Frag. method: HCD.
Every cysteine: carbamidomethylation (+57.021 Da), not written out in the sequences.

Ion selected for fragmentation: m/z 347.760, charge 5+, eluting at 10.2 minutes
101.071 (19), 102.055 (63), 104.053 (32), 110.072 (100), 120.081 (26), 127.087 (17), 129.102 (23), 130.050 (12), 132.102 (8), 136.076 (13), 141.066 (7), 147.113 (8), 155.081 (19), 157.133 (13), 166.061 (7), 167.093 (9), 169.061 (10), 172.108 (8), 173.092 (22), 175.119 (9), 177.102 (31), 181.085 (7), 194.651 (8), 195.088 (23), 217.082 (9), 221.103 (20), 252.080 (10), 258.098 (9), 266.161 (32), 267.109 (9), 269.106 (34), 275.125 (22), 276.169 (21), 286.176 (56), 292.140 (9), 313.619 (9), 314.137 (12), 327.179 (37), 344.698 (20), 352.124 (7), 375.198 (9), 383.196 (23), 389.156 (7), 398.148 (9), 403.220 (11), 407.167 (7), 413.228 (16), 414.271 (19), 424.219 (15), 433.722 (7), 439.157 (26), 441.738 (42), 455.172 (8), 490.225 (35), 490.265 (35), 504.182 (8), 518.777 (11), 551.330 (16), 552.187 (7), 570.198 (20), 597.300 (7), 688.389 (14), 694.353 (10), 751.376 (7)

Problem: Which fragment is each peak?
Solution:
- 132.102: y_1 +L
- 286.176: y_3 +PG
- 414.271: y_4 +K
- 551.330: y_5 +H
- 276.169: y_5++
- 688.389: y_6 +H
- 344.698: y_6++
- 413.228: y_7++ +H
- 441.738: y_8++ +G
- 490.265: y_9++ +P
- 327.179: y_9+++
- 518.777: y_10++ +G
- 269.106: b_2 +MH
- 398.148: b_3 +E
- 455.172: b_4 +G
- 570.198: b_5 +D
- 552.187: b_5-H2O
- 127.087: internal GP-CO
- 155.081: internal GP
- 167.093: internal GH-CO
- 195.088: internal GH
- 266.161: internal HK
- 267.109: internal HE
- 275.125: internal HH
- 292.140: internal PGH
- 403.220: internal HHK
- 439.157: internal HEGD
- 694.353: internal PGHHHK
- 102.055: imm. E
- 104.053: imm. M
- 110.072: imm. H

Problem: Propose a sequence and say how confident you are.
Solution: MHEGDEGPGHHHKPGL (confidence 99%)

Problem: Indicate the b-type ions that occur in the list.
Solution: b2, b3, b4 and b5.

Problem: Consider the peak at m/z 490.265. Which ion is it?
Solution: For m/z 490.265, the assignment is y_9++: the last 9 residues (PGHHHKPGL), charge 2+.